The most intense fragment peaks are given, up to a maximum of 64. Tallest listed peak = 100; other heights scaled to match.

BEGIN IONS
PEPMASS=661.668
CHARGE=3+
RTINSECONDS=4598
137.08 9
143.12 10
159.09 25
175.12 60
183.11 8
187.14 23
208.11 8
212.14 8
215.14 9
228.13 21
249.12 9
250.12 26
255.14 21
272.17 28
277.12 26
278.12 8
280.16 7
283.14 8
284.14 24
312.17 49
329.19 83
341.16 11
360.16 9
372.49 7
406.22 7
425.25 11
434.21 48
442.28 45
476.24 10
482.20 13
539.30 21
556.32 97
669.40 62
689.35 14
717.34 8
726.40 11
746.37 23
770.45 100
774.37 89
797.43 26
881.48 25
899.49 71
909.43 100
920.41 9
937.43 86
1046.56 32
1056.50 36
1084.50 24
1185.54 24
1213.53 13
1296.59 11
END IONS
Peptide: NYRPWGYFETLNIGPR
Probability correct: 99%
Lower-ranked matches: none in contention
Share of listed intensity explained: 91%; Backbone bonds with an ion: 13 of 15; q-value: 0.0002; Precursor neutral mass: 1981.982 Da; Residues whose order the peaks leave open: N1-Y2, P4-W5
Peak annotations:
imm W: 159.09
y1: 175.12
internal TL-CO: 187.14
internal TL: 215.14
internal LN: 228.13
internal FE-CO: 249.12
a2: 250.12
y2-NH3: 255.14
y2: 272.17
internal FE: 277.12
b2: 278.12
internal PW: 284.14
y3-NH3: 312.17
y3: 329.19
internal PWG: 341.16
a3: 406.22
y4-NH3: 425.25
b3: 434.21
y4: 442.28
y5-NH3: 539.30
y5: 556.32
y6: 669.40
a5: 689.35
b5: 717.34
a6: 746.37
y7: 770.45
b6: 774.37
y8-H2O: 881.48
y8: 899.49
a7: 909.43
b7-NH3: 920.41
b7: 937.43
y9: 1046.56
a8: 1056.50
b8: 1084.50
a9: 1185.54
b9: 1213.53
b10-H2O: 1296.59

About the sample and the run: Sample source (organism): Hyphomicrobium sp. MC8b. Conditions of this sample: strain: MC8b; material: cells; medium: mineral minimal medium; time: exponential phase; genome: PRJEB40967. Digest: trypsin. Analysis was carried out on Q Exactive HF.